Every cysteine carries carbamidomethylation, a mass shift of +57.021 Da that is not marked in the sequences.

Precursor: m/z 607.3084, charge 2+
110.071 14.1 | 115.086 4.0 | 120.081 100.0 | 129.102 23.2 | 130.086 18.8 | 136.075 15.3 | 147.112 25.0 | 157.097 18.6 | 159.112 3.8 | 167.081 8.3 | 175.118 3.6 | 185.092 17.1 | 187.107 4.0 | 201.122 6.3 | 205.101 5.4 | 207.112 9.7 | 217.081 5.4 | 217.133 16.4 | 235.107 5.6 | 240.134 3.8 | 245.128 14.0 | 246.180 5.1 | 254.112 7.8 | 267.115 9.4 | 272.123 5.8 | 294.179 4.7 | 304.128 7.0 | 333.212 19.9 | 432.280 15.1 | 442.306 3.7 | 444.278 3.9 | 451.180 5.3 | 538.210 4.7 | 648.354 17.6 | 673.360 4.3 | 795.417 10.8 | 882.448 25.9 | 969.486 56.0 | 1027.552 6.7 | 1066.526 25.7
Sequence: FPSSFSEVSVK, probability 99%
PTMs: none | Chemical formula: C56H84N12O18 | Precursor error: -0.3 ppm | Backbone bonds with an ion: 8 of 10 | Source protein: Flavodoxin-like domain-containing protein (HMPREF9195_00591, A0AA87NNM0) | Residues: 181-191
Assignments:
120.081  F immonium
129.102  y1-H2O
130.086  y1-NH3
147.112  y1
157.097  int PS-CO
159.112  int VS-CO
167.081  int PS-H2O
185.092  int PS
187.107  int VS
207.112  int SF-CO
217.081  int SE
217.133  a2
235.107  int SF
245.128  b2
246.180  y2
254.112  int PSS-H2O
272.123  int PSS
333.212  y3
432.280  y4
451.180  int SFSE
648.354  y6
795.417  y7
882.448  y8
969.486  y9

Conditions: Experimental condition: material: cell pellet. The proteins were cleaved with trypsin. Data acquired on Q Exactive.